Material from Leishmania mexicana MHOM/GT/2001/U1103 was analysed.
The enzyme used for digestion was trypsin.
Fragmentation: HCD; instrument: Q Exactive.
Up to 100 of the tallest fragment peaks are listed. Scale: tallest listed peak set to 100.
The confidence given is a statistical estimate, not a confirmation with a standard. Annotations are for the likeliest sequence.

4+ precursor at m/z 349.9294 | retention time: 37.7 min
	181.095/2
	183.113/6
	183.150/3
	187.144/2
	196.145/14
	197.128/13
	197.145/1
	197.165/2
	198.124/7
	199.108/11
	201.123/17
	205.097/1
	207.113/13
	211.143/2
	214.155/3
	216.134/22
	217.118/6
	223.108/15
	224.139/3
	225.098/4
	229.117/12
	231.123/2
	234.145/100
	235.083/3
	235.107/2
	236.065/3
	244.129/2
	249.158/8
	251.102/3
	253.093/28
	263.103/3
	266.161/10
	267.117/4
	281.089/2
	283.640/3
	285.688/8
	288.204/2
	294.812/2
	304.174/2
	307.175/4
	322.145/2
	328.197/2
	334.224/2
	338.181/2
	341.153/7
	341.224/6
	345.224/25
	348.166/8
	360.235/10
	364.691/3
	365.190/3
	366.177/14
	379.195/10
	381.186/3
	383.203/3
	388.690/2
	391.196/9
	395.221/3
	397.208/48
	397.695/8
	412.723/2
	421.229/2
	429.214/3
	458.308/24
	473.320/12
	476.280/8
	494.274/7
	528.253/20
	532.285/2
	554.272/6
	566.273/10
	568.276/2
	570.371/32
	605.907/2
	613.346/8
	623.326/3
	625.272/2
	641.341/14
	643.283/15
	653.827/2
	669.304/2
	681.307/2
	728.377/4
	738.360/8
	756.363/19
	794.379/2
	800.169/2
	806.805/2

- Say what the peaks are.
  y2 at 234.145; y3 at 397.208; y3^2 at 199.108; y4 at 528.253; b2 at 229.117; b3 at 366.177; b4 at 494.274; b5 at 641.341; b6 at 756.363; y2-H2O at 216.134; y2-NH3 at 217.118; y3-H2O at 379.195; b3-H2O at 348.166; b5-H2O at 623.326; b6-H2O at 738.360; a2 at 201.123; a3 at 338.181; a5 at 613.346; a6 at 728.377; internal-YS-CO at 223.108; internal-DH-CO at 225.098; internal-FD-CO at 235.107; internal-YS at 251.102; internal-DH at 253.093; internal-FD at 263.103; internal-HK at 266.161; internal-DHK at 381.186; internal-KFD at 391.196

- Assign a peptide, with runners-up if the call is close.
  IDHKFDLMYSK - 99%

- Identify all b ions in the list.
  b2, b3, b4, b5 and b6.